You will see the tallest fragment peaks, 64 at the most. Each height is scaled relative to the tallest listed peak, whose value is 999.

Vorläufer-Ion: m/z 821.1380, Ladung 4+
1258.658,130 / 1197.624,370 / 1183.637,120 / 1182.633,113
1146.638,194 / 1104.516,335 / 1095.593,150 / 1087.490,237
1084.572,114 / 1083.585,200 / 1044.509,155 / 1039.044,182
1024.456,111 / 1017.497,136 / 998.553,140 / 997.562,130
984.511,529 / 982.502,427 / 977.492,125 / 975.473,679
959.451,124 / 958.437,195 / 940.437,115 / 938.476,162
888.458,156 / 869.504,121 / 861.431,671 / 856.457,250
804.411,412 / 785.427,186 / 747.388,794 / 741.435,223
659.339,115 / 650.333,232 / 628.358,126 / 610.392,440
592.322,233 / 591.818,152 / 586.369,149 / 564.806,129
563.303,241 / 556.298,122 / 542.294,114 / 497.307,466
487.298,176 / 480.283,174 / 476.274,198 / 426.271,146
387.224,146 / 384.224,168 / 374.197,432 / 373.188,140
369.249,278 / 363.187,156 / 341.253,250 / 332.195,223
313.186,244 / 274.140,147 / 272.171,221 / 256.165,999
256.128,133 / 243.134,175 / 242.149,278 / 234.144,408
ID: unknown

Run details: Species in the dataset: Homo sapiens and Mus musculus. The peptides result from digestion with trypsin. Instrument | Q Exactive.